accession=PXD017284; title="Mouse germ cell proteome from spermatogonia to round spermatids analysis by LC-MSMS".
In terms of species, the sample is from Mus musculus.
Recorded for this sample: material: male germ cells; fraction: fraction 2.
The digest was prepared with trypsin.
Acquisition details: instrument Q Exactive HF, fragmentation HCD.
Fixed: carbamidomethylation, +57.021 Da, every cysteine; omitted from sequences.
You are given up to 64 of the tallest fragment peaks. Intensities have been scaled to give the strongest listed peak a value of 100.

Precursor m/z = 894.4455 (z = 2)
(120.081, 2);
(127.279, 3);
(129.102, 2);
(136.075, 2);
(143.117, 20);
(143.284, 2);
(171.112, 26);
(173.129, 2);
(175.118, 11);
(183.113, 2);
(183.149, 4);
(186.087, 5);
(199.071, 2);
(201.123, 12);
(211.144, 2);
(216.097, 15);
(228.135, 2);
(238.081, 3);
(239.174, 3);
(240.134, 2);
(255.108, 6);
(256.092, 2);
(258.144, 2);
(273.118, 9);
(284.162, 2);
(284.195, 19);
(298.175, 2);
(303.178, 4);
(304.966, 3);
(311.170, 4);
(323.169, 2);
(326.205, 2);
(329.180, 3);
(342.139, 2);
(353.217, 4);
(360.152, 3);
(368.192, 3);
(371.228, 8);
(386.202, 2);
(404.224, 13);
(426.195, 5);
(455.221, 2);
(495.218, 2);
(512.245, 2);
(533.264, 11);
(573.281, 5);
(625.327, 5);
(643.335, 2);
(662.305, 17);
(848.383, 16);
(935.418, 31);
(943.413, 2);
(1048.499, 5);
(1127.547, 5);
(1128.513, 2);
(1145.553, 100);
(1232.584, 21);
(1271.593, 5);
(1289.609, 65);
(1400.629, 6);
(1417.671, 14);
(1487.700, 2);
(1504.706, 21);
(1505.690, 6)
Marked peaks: {"143.117": "a2", "171.112": "b2", "173.129": "int. LS-28", "175.118": "y1", "183.113": "int. LS-18", "183.149": "int. PL-28", "186.087": "int. QG", "201.123": "int. LS", "211.144": "int. PL", "216.097": "int. SQ", "255.108": "int. SQG-18", "273.118": "int. SQG", "284.195": "b3", "298.175": "int. SPL", "303.178": "y2", "311.170": "int. LSQ-18", "329.180": "int. LSQ", "353.217": "b4-18", "360.152": "int. SQGS", "371.228": "b4", "386.202": "int. LSQG", "404.224": "y3", "533.264": "y4", "573.281": "y9(2+)", "625.327": "b7-18", "643.335": "b7", "662.305": "y5", "848.383": "y6", "935.418": "y7", "1048.499": "y8", "1127.547": "y9-18", "1128.513": "y9-17", "1145.553": "y9", "1232.584": "y10", "1271.593": "y11-18", "1289.609": "y11", "1400.629": "y12-17", "1417.671": "y12", "1504.706": "y13"}
Interpretation: GLLSQGSPLSWEETQR (confidence 0.99)
Monoisotopic mass: 1786.8850 Da
Share of listed intensity explained: 90%
Bonds covered: 14 of 15
Measured neutral mass: 1786.876 Da
Order not shown by the fragments: G1-L2